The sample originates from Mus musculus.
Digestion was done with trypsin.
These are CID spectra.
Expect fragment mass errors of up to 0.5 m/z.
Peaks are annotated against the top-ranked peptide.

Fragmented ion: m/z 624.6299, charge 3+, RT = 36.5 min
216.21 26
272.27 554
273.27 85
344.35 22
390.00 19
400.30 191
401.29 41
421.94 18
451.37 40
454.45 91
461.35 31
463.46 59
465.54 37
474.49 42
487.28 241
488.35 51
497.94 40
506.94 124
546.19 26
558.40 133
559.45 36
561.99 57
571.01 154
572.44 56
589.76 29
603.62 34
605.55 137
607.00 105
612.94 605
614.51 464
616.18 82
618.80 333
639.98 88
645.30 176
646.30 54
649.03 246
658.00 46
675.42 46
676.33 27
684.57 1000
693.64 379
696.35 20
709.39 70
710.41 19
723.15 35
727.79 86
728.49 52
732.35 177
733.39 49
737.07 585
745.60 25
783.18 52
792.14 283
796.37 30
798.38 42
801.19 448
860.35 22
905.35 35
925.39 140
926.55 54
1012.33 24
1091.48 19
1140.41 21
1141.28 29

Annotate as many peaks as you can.
684.57 b11-H2O²⁺; 737.07 b12²⁺; 272.27 y2; 614.51 b9²⁺; 801.19 b13²⁺; 693.64 b11²⁺; 618.80 precursor-H2O³⁺; 792.14 b13-H2O²⁺; 649.03 b10-H2O²⁺; 487.28 y4; 400.30 y3; 732.35 y7; 645.30 y6; 571.01 b8²⁺; 925.39 b6; 605.55 b9-H2O²⁺; 558.40 y5; 506.94 b7²⁺; 727.79 b12-H2O²⁺; 709.39 b4; 646.30 y6+i; 926.55 b6+i; 488.35 y4+i; 733.39 y7+i; 658.00 b10²⁺; 474.49 y9²⁺; 401.29 y3+i; 559.45 y5+i; 796.37 b5; 546.19 b3; 1012.33 b7; 860.35 y8; 1140.41 b8; 710.41 b4+i

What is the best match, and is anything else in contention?
[+229.1629]-GVC[+57.0215]YSESQSSASQPR
Estimated probability: 99%

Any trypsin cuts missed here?
Missed cleavages: none.

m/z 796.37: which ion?
The peak at m/z 796.37 is the ion b5, which here means the first 5 residues (GVCYS), charge 1+.